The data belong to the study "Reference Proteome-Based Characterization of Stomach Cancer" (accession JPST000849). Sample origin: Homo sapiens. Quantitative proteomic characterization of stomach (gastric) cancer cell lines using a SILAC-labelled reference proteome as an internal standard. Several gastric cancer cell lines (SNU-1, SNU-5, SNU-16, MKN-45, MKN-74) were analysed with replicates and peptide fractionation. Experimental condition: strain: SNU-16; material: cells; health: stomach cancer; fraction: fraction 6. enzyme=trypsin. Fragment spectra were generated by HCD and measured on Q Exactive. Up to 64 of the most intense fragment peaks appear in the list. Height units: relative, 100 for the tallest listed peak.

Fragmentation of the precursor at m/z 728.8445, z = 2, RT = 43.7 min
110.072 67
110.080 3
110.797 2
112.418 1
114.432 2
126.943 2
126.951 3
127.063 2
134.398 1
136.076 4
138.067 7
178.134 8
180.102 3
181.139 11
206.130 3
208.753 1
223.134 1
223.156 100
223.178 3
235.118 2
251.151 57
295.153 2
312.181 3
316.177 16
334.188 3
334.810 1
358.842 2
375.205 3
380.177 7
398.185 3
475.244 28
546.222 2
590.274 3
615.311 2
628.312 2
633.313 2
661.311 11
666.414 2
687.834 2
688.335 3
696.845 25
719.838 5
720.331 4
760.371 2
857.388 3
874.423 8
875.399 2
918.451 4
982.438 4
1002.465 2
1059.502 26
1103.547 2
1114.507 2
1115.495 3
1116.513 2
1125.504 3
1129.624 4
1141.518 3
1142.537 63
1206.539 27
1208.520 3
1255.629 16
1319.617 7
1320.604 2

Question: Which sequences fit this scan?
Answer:
- HIM(+15.99)GQNVADYMR(+6.02), 99%

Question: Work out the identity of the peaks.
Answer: 181.14 (y1) | 312.18 (y2) | 475.24 (y3) | 590.27 (y4) | 661.31 (y5) | 760.37 (y6) | 874.42 (y7) | 1002.47 (y8) | 1059.50 (y9) | 1206.54 (y10) | 1319.62 (y11) | 251.15 (b2) | 398.19 (b3) | 982.44 (b9) | 295.15 (y2-NH3) | 857.39 (y7-NH3) | 1142.54 (y10-CH4SO) | 1255.63 (y11-CH4SO) | 334.19 (b3-CH4SO) | 380.18 (b3-H2O) | 633.31 (b6-CH4SO) | 918.45 (b9-CH4SO) | 223.16 (a2) | 696.85 (parent-CH4SO 2+) | 719.84 (parent-H2O 2+) | 720.33 (parent-NH3 2+) | 110.07 (imm. H) | 136.08 (imm. Y)

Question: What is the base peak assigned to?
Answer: You are looking at a2 at m/z 223.156, which corresponds to the first 2 residues (HI), charge 1+, minus CO.

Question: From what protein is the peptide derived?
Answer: Large ribosomal subunit protein uL18 (RPL5, P46777), residues 198 to 209.

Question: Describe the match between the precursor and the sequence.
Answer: Taking 728.8420 as the calculated m/z, the error equals +3.4 ppm.